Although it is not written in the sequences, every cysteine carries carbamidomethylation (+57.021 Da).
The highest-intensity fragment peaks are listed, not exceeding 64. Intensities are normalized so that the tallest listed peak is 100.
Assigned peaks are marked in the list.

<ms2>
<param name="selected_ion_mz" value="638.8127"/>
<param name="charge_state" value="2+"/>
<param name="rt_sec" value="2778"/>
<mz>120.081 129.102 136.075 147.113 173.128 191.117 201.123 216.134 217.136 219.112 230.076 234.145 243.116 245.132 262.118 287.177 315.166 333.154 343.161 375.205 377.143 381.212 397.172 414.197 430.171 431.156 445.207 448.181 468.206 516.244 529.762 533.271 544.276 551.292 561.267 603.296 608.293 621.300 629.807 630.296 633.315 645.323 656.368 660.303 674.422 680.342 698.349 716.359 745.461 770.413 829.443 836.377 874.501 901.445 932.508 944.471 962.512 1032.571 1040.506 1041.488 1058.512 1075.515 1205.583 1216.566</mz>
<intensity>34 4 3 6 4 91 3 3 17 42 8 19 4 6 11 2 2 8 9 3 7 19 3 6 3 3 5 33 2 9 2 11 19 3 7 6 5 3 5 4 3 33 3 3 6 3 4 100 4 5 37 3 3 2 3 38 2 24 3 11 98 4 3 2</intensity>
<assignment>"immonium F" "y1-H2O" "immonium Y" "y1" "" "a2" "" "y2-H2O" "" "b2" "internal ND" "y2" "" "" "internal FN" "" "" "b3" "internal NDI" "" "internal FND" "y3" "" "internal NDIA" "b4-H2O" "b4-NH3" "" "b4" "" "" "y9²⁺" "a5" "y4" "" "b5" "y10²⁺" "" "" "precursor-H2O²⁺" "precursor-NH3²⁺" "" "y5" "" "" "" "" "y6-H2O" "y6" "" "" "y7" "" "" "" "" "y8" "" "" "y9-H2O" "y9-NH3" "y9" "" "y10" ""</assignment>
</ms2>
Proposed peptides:
#1 AFNDIATYFSK [very strong]
Modified residues: none; Elemental formula: C60H85N13O18; Calculated mass: 1275.6136 Da; Error: -2.1 ppm; Matched intensity: 83%; Bonds covered: 10 of 10; Order not shown by the fragments: none

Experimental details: Precursors were fragmented using HCD. These are synthetic peptides, not a digest.